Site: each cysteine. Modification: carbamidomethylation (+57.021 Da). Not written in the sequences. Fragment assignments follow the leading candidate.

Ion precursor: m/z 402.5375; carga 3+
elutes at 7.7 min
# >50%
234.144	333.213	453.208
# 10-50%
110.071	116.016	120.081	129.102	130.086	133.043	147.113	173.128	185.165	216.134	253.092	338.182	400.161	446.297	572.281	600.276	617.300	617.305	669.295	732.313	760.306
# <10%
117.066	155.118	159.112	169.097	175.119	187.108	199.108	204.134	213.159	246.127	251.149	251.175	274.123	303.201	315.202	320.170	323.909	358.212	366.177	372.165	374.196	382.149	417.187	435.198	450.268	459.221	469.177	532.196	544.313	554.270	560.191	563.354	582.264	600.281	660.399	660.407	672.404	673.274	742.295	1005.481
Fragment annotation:
- imm(H), 110.071
- imm(F), 120.081
- y1-H2O, 129.102
- y1-NH3, 130.086
- imm(C(cam)), 133.043
- y1, 147.113
- int VS-CO, 159.112
- int VS-H2O, 169.097
- a2, 173.128
- int LV-CO, 185.165
- int VS, 187.108
- int LV, 213.159
- y2-H2O, 216.134
- y2, 234.144
- int CL-CO, 246.127
- int IH, 251.149
- int HD, 253.092
- int CL, 274.123
- y3-H2O, 315.202
- b3-H2O, 320.170
- y3, 333.213
- b3, 338.182
- int IHD, 366.177
- int HDF, 400.161
- b4-H2O, 435.198
- y4, 446.297
- b4, 453.208
- int HDFC, 560.191
- a5, 572.281
- b5-H2O, 582.264
- b5, 600.276
- a6, 732.313
- b6-H2O, 742.295
- b6, 760.306
- y8, 1005.481
Possible sequences:
1) SIHDFCLVSK - 99%
PTMs: only the fixed ones
Elemental formula: C53H84N14O16S
Calculated mass: 1204.5910 Da
Precursor mass error: -0.3 ppm
Intensity explained: 78%
Cleavages seen: 8 of 9
Residues the ladder does not order: S1-I2

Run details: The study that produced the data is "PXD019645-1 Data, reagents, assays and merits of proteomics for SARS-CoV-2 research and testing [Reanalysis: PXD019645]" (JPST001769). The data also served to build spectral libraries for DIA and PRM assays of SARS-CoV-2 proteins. enzyme=trypsin. The data come from Orbitrap Fusion Lumos.